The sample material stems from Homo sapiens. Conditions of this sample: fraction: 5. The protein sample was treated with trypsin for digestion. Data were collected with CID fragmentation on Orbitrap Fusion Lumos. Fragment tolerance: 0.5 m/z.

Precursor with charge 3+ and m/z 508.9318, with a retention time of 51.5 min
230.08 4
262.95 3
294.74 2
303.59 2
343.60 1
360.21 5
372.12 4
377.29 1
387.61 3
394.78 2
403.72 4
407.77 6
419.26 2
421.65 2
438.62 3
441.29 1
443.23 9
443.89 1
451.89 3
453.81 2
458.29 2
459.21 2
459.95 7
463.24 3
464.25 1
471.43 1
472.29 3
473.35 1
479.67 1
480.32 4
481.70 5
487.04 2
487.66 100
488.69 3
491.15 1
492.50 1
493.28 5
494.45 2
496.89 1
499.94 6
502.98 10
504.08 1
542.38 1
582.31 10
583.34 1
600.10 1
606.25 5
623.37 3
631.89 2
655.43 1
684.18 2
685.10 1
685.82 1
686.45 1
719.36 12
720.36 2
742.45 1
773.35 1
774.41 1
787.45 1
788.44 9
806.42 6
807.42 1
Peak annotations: [(472.29, "b6++"), (502.98, "prec-H2O+++"), (582.31, "y4"), (583.34, "y4 isotope"), (606.25, "b3"), (631.89, "b8++"), (719.36, "y5 or b4"), (788.44, "b5-H2O")]
Proposed peptides:
- [TMT6plex]-QTM[Oxidation]LSHYRPF: 0.99
Chemical formula: C66[13C]4H106N17[15N]O18S; Theoretical neutral mass: 1523.7758 Da; Precursor error: -1.4 ppm; Matched intensity: 18%; Cleavages seen: 3 of 9; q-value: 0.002; Protein match: Tripartite motif-containing protein 29 (TRIM29, Q14134); Location: 565-574; Species: Homo sapiens; Neutral mass: 1523.774 Da; Specificity: one end was not made by the enzyme; Order not fixed by the main ion series: Q1-M3, L4-H6, Y7-R8, P9-F10